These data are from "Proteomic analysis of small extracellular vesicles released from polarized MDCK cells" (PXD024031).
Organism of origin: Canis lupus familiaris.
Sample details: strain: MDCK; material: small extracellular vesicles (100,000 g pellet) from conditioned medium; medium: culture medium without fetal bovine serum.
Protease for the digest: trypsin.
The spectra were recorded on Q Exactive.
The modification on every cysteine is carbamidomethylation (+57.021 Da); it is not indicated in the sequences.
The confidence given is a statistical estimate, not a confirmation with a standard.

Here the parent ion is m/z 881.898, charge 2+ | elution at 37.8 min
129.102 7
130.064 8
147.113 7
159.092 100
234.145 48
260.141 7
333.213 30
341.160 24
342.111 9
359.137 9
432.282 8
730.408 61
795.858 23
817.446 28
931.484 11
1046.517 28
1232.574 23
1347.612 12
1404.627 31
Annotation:
- y1 +K, 147.11
- y2 +S, 234.15
- y3 +V, 333.21
- y4 +V, 432.28
- y7 +PSN, 730.41
- y8 +S, 817.45
- y9 +N, 931.48
- y10 +D, 1046.52
- y12 +GE, 1232.57
- y13 +D, 1347.61
- y14 +G, 1404.63
- y15(2+) +W, 795.86
- y1-H2O, 129.10
- b3-H2O, 341.16
- int WGD, 359.14
- immonium W, 159.09
Candidate: ATWGDGEDNSPSNVVSK
Est. probability: 99%
Modified residues: none
Molecular formula: C73H111N21O30
Intensity explained: 95%
Backbone bonds with an ion: 12 of 16
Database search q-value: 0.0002
Precursor neutral mass: 1761.781 Da
Residues the ladder does not order: A1-T2, G6-E7, P11-N13